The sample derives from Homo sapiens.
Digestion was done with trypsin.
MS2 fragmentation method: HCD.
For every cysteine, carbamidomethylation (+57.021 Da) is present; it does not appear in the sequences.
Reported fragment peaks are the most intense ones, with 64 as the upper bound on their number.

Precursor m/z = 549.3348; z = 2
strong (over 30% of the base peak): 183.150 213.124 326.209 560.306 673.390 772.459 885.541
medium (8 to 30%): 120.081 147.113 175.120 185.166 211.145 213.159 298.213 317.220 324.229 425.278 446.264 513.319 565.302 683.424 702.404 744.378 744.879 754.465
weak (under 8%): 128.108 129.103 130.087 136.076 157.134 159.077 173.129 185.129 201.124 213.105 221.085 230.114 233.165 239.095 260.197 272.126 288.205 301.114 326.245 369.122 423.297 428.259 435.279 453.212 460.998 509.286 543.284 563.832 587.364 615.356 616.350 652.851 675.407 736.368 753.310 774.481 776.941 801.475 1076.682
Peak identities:
147.113,y1
260.197,y2
317.220,y3
446.264,y4
560.306,y5
673.390,y6
772.459,y7
885.541,y8
213.124,b2
326.209,b3
425.278,b4
129.103,y1-H2O
130.087,y1-NH3
543.284,y5-NH3
185.129,a2
298.213,a3
185.166,int. VI-CO
213.159,int. VI
301.114,int. NEG
326.245,int. IVL
Suggested sequence: [Acetyl]-AVIVLNEGIK (confidence 0.99)
Mods: acetylation on the N-terminus
Theoretical neutral mass: 1096.6492 Da
Share of listed intensity explained: 65%
Backbone bonds with an ion: 8 of 9
Protein match: Carboxypeptidase D (CPD, O75976)
Measured neutral mass: 1096.655 Da
Order not shown by the fragments: A1-V2